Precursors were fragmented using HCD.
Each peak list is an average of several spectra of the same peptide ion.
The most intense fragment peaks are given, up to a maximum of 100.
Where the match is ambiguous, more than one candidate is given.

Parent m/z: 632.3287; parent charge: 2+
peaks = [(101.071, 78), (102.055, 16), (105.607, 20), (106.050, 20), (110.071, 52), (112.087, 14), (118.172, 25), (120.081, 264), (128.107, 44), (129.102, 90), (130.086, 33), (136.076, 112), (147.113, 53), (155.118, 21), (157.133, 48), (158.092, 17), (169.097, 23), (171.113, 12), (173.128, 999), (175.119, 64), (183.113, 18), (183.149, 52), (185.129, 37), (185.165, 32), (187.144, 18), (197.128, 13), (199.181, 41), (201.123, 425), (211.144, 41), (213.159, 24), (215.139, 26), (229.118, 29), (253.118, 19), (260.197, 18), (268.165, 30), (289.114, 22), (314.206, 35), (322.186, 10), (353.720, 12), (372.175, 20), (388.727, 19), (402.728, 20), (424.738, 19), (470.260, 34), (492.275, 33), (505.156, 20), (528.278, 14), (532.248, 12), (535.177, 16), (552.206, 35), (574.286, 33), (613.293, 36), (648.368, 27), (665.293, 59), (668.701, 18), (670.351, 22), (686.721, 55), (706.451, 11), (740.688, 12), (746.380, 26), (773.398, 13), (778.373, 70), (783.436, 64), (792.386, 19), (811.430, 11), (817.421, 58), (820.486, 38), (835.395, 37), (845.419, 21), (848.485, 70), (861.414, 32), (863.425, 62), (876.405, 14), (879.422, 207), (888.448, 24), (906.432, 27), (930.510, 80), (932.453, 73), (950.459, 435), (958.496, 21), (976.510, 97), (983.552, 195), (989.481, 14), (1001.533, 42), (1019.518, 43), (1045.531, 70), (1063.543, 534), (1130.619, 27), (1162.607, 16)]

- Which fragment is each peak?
  147.113 y1 +K, 863.425 y7, 950.459 y8 +S, 1063.543 y9 +L, 1162.607 y10 +V, 201.123 b2 +TV, 314.206 b3 +L, 129.102 y1-H2O, 130.086 y1-NH3, 845.419 y7-H2O, 932.453 y8-H2O, 1045.531 y9-H2O, 183.113 b2-H2O, 173.128 a2, 185.165 internal-VL-CO, 213.159 internal-VL, 229.118 internal-VE, 102.055 Imm-E

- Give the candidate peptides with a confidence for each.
  TVLSVEMLEDK
Assignment confidence: high
Could also be: n/a

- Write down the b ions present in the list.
  b2 and b3.